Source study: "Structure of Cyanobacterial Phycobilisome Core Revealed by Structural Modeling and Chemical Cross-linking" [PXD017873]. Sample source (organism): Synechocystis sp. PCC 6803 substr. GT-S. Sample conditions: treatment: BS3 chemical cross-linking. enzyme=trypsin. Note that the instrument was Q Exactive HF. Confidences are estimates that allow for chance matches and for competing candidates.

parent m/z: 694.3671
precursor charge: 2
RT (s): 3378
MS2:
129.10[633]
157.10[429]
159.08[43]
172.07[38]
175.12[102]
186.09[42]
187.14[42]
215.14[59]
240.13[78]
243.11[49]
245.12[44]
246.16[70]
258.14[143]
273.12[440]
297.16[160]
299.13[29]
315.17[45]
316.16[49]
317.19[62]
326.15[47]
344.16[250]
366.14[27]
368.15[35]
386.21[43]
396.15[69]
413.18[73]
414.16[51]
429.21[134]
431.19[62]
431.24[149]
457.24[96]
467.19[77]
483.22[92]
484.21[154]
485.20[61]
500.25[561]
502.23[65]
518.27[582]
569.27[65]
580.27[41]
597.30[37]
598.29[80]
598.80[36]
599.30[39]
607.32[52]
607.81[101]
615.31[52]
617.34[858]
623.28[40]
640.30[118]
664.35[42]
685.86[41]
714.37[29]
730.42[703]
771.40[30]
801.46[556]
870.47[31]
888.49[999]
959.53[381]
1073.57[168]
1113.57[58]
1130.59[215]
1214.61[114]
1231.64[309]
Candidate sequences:
1. [Carbamyl]-ITGNASAIVSNAAR (85%)
2. none of these (15%)
Formula: C56H98N20O21
Theoretical neutral mass: 1386.7215 Da
Precursor mass error: -1.4 ppm
Explained intensity: 86%
Bonds covered: 13 of 13
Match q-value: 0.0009
Peak identities:
129.10  a(1)
157.10  b(1)
159.08  int(TG)
172.07  int(GN)
175.12  y(1)
186.09  int(NA)
240.13  b(2)-18
243.11  int(GNA)
246.16  y(2)
258.14  b(2)
273.12  int(TGN)
297.16  b(3)-18
315.17  b(3)
317.19  y(3)
344.16  int(TGNA)
429.21  b(4)
431.24  y(4)
483.22  b(5)-17
500.25  b(5)
518.27  y(5)
569.27  b(6)-18
607.32  y(13)-18^2
607.81  y(13)-17^2
617.34  y(6)
640.30  b(7)-18
685.86  precursor-17^2
730.42  y(7)
771.40  b(8)
801.46  y(8)
870.47  b(9)
888.49  y(9)
959.53  y(10)
1073.57  y(11)
1113.57  y(12)-17
1130.59  y(12)
1214.61  y(13)-17
1231.64  y(13)